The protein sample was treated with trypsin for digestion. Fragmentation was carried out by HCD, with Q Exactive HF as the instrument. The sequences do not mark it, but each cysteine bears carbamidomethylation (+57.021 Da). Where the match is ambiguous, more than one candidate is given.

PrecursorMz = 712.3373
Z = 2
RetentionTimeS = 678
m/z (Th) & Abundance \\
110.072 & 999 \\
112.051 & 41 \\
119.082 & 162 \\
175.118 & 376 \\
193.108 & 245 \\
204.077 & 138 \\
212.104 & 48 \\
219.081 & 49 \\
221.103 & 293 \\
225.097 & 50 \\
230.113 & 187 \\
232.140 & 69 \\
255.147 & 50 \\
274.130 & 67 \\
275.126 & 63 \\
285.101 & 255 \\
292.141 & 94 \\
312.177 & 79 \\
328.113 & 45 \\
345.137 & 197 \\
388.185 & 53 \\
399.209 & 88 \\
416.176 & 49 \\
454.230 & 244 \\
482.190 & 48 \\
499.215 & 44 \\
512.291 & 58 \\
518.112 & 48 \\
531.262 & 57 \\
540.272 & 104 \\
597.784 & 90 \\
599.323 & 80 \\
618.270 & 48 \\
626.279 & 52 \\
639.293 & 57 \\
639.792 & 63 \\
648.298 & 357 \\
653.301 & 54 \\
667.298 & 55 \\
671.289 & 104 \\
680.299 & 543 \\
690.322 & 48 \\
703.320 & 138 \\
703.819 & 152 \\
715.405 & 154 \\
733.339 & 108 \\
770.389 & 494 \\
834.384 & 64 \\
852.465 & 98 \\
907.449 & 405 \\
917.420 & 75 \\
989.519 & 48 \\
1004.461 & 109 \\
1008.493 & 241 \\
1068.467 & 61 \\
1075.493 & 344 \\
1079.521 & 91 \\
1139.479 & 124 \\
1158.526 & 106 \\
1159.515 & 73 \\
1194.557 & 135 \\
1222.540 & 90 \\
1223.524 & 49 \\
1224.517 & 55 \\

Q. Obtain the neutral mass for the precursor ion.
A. Neutral mass: 1422.660 Da; formula: (m/z − 1.00728) × 2.

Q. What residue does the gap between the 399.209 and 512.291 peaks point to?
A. For a gap of 113.082, the match is leucine or isoleucine (L/I), with residue mass 113.084.

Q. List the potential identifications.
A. TQDATHGNSLSHR (99%)

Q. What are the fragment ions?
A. 110.07 [imm. H]; 770.39 [y7]; 907.45 [y8]; 175.12 [y1]; 454.23 [y8^2+]; 1008.49 [y9]; 345.14 [b3]; 230.11 [b2]; 703.82 [precursor-17^2+]; 703.32 [precursor-18^2+]; 1194.56 [y11]; 540.27 [y10^2+]; 1079.52 [y10]; 597.78 [y11^2+]; 399.21 [y3]; 599.32 [y5]; 312.18 [y2]; 512.29 [y4]; 531.26 [y10-18^2+]; 653.30 [y12-17^2+]; 388.19 [a4]; 225.10 [int. SH]; 416.18 [b4]; 212.10 [b2-18]; 328.11 [b3-17]; 499.22 [b5-18]

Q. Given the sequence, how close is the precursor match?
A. That is an error of 0.0 ppm, since the calculated m/z is 712.3373.

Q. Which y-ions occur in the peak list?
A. y1, y2, y3, y4, y5, y7, y8, y9, y10 and y11.

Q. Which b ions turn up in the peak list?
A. b2, b3 and b4.

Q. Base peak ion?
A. m/z 110.072 is imm. H: the immonium ion of histidine.